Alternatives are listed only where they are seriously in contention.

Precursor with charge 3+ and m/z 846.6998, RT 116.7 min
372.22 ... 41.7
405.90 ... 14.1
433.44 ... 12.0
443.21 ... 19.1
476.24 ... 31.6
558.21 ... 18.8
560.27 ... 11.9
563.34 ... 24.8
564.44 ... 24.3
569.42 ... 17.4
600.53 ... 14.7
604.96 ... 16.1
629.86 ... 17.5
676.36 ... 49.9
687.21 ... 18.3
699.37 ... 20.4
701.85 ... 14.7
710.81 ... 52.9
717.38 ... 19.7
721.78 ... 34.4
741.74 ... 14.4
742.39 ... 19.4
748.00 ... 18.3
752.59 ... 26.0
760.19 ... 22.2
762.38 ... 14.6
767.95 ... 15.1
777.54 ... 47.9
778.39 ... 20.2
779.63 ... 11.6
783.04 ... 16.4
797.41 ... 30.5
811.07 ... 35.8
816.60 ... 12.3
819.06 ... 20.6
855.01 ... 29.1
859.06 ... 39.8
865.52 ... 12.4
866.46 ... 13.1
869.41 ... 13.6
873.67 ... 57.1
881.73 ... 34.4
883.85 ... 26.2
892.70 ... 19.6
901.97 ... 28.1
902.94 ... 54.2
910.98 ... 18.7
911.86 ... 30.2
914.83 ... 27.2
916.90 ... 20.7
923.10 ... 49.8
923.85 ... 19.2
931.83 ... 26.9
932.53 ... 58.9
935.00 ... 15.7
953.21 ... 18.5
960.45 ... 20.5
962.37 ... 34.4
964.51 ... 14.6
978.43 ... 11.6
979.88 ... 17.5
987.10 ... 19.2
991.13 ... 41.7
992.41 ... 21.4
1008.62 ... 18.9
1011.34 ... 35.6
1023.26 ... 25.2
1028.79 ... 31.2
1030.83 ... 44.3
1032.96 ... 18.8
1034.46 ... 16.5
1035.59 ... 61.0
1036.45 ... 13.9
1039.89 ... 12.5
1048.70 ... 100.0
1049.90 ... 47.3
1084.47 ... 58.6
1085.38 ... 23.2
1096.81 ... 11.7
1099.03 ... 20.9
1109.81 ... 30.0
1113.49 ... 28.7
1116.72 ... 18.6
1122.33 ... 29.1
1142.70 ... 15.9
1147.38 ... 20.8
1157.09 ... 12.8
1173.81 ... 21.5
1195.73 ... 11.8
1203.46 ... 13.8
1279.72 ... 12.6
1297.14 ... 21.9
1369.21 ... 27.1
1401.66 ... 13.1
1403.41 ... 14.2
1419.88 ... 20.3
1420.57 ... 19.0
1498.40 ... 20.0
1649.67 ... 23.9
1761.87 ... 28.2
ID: C[+39.9949]VEADC[+57.0215]GQMQEELDLTISAETR, likely, 70%
Measured neutral mass: 2537.078 Da
What each peak is:
ion	m/z
b3	372.22
b4	443.21
y4	476.24
b5	558.21
y5	563.34
y6	676.36
b12-H2O(2+)	701.85
b12(2+)	710.81
y7	777.54
y7 iso1	778.39
b15(2+)	881.73
y16(2+)	910.98
b16-H2O(2+)	923.10
b16(2+)	931.83
y17(2+)	991.13
b9	1034.46
y18(2+)	1048.70
y19(2+)	1084.47
b12	1420.57
b15	1761.87

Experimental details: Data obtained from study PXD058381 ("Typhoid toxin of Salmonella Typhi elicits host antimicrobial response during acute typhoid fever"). Sampled organism(s): Homo sapiens. Sample details: material: blood plasma, immunodepleted of 14 abundant proteins. The proteins had been digested by trypsin. Precursors were fragmented using CID; instrument: LTQ Orbitrap Elite. Fragments were measured at unit resolution, so match them within 0.5 m/z.